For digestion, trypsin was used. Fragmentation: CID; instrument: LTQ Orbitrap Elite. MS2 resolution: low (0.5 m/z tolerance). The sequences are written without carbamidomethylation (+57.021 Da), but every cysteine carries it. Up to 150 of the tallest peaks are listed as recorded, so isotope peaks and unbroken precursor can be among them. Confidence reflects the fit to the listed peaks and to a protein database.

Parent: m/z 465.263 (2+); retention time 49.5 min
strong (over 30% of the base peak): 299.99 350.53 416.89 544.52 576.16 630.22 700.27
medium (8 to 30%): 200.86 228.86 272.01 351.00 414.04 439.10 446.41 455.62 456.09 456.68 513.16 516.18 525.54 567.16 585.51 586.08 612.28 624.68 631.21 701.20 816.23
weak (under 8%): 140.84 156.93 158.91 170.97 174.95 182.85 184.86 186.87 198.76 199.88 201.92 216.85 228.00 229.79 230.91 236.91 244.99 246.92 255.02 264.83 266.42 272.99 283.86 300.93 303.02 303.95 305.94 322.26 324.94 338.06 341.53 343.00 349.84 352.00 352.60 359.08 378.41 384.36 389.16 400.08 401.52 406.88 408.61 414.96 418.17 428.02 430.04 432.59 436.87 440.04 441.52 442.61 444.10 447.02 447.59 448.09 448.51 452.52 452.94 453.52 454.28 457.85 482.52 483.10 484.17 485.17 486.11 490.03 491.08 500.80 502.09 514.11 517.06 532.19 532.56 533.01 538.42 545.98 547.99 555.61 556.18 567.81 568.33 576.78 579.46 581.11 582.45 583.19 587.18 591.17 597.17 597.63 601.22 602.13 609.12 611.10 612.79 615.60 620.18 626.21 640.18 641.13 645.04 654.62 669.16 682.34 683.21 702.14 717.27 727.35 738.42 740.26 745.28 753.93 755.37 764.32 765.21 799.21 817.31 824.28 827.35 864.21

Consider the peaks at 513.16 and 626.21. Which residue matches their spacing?
The observed gap, 113.05, agrees with the residue mass of leucine or isoleucine (L/I), 113.08.

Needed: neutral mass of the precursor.
In daltons, 928.511, from (m/z − 1.00728) × 2.

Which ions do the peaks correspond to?
  174.95 y1
  303.95 y2
  516.18 y4
  630.22 y5
  816.23 y6
  299.99 b2
  414.04 b3
  513.16 b4
  626.21 b5
  755.37 b6
  612.28 y5-H2O
  609.12 b5-NH3
  272.01 a2
  485.17 a4
  456.09 precursor-H2O++
  414.96 b3 iso1
  514.11 b4 iso1
  517.06 y4 iso1
  631.21 y5 iso1
  817.31 y6 iso1

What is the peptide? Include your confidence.
IWNVIER [almost certain]

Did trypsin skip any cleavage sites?
Count: 0.